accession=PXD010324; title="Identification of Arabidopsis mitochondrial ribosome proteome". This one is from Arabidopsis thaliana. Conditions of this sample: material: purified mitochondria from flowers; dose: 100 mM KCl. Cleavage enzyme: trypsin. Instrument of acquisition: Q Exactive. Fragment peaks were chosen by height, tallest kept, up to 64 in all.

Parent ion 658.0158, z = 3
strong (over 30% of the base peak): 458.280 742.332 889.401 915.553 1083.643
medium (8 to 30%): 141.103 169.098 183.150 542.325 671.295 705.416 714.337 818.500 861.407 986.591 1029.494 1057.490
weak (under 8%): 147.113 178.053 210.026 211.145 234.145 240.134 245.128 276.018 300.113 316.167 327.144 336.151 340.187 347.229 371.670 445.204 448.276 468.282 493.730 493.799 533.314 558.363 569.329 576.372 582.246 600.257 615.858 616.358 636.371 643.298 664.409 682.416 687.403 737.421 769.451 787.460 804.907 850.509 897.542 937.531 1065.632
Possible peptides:
  C[+39.9949]RVNSAAFPAPIEKTISK, 75%
  other, 25%
Measured neutral mass: 1971.026 Da
Fragment ions: 147.113 -> y1, 234.145 -> y2, 347.229 -> y3, 448.276 -> y4, 576.372 -> y5, 705.416 -> y6, 818.500 -> y7, 915.553 -> y8, 458.280 -> y8 2+, 986.591 -> y9, 493.799 -> y9 2+, 1083.643 -> y10, 542.325 -> y10 2+, 615.858 -> y11 2+, 300.113 -> b2, 600.257 -> b5, 671.295 -> b6, 336.151 -> b6 2+, 742.332 -> b7, 371.670 -> b7 2+, 889.401 -> b8, 445.204 -> b8 2+, 493.730 -> b9 2+, 1057.490 -> b10, 558.363 -> y5-H2O, 687.403 -> y6-H2O, 897.542 -> y8-H2O, 1065.632 -> y10-H2O, 582.246 -> b5-H2O, 327.144 -> b6-H2O 2+, 643.298 -> a6, 714.337 -> a7, 861.407 -> a8, 1029.494 -> a10, 141.103 -> int(PA-CO), 169.098 -> int(PA), 183.150 -> int(PI-CO), 211.145 -> int(PI), 245.128 -> int(FP), 316.167 -> int(AFP), 340.187 -> int(PIE), 468.282 -> int(PIEK), 569.329 -> int(PIEKT), 636.371 -> int(PAPIEK), 682.416 -> int(PIEKTI), 616.358 -> y11 2+ iso1